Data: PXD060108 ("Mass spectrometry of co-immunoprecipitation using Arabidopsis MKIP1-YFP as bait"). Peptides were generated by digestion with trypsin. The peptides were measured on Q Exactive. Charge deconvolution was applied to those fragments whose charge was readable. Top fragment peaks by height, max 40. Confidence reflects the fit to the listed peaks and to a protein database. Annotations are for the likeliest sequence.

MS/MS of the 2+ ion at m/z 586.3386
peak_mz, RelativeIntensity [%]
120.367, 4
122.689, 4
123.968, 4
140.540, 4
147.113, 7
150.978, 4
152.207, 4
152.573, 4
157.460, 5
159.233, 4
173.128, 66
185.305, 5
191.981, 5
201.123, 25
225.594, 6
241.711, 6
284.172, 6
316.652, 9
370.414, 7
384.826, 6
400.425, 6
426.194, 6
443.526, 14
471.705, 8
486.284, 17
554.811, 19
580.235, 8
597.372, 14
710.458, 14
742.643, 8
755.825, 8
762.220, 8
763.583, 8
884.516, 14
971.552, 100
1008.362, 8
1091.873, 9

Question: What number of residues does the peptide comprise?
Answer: Residue count: 11.

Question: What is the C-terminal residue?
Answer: Lysine, i.e. K.

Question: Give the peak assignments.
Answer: 147.113 (y1), 173.128 (a2), 201.123 (b2), 284.172 (y2), 486.284 (y9++), 597.372 (y5), 710.458 (y6), 884.516 (y8), 971.552 (y9)

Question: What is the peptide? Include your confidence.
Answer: SLSSSITVLHK (very high)

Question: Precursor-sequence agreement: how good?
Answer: The calculated m/z comes out at 586.3377, for an error of +1.5 ppm.

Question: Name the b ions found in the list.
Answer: b2.